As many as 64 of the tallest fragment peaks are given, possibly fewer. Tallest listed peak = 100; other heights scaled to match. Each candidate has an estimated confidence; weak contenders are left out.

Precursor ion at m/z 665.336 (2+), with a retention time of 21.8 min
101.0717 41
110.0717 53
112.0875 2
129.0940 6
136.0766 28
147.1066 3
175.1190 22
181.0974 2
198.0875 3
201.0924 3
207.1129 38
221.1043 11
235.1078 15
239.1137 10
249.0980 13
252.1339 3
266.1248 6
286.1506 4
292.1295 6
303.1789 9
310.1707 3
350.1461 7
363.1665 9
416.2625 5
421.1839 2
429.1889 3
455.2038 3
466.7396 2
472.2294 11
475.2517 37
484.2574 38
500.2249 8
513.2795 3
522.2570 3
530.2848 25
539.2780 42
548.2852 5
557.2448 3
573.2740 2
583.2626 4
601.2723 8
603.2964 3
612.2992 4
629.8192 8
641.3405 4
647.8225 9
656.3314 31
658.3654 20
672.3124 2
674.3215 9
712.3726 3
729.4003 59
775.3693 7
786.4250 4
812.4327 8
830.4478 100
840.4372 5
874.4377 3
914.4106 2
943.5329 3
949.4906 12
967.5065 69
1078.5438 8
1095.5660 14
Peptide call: AYQHTAQNLQR
Match confidence: 0.99
Alternative assignments: nothing close
Mods: none; Matched intensity: 86%; Precursor neutral mass: 1328.657 Da
Assigned peaks: 830.4478 y7 | 967.5065 y8 | 729.4003 y6 | 110.0717 Imm-H | 539.2780 y9-18^2 | 101.0717 Imm-Q | 207.1129 a2 | 484.2574 y8^2 | 475.2517 y8-18^2 | 656.3314 precursor-18^2 | 136.0766 Imm-Y | 175.1190 y1 | 658.3654 y5 | 235.1078 b2 | 1095.5660 y9 | 949.4906 y8-18 | 472.2294 a4 | 221.1043 int HT-18 | 239.1137 int HT | 303.1789 y2 | 363.1665 b3 | 629.8192 y10^2 | 812.4327 y7-18 | 1078.5438 y9-17 | 500.2249 b4 | 601.2723 b5 | 266.1248 int QH | 292.1295 int YQ | 548.2852 y9^2 | 416.2625 y3 | 583.2626 b5-18 | 641.3405 y5-17 | 286.1506 y2-17 | 429.1889 int YQH | 513.2795 y4-17 | 712.3726 y6-17 | 573.2740 a5 | 112.0875 Imm-R-17 | 914.4106 b8 | 672.3124 b6

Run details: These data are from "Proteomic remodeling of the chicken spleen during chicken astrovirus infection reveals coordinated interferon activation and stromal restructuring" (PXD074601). Source organism: Gallus gallus. Experimental condition: strain: specific-pathogen-free White Leghorn; material: spleen; time: 4 days post-infection. Digestion was done with trypsin. The spectra were recorded on Q Exactive.